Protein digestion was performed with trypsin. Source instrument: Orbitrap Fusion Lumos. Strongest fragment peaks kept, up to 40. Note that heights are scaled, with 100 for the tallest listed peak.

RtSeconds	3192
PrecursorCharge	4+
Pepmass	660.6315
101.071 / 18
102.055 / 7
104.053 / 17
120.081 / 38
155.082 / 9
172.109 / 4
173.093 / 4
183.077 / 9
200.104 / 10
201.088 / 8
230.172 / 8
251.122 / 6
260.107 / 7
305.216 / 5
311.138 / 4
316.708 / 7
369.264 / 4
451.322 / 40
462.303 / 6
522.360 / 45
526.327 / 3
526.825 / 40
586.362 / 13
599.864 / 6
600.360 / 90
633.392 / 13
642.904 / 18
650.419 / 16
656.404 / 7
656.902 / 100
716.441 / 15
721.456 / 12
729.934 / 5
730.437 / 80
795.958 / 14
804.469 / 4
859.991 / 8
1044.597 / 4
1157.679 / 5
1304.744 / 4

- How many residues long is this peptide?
  The peptide is 14 residues long.

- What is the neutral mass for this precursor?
  2638.497 Da, calculated as (m/z − 1.00728) × 4.

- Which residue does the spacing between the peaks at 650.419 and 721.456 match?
  It works out to 71.037, which fits alanine (A) (residue mass 71.037).

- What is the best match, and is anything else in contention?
  [TMTpro]-K[TMTpro]WEFIFMQAEAQAK[TMTpro]
Probability: 99%

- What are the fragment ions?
  101.071 -> imm Q, 102.055 -> imm E, 104.053 -> imm M, 120.081 -> imm F, 172.109 -> int. QA-CO, 173.093 -> int. AE-CO, 183.077 -> int. AE-H2O, 200.104 -> int. QA, 201.088 -> int. AE, 260.107 -> int. MQ, 305.216 -> tag ion, 369.264 -> b1(2+), 451.322 -> y1, 462.303 -> b2(2+), 522.360 -> y2, 526.825 -> b3(2+), 600.360 -> b4(2+), 633.392 -> y3-NH3, 650.419 -> y3, 656.902 -> b5(2+), 721.456 -> y4, 730.437 -> b6(2+), 795.958 -> b7(2+), 859.991 -> b8(2+)

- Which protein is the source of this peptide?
  Regulator of G-protein signaling 7 (Rgs7, O54829), residues 163 to 176.

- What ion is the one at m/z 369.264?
  That peak, m/z 369.264, is b1(2+): the first residue (K), charge 2+.

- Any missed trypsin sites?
  Missed cleavages: 1; C-terminal to K1.

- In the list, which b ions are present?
  b1, b2, b3, b4, b5, b6, b7 and b8.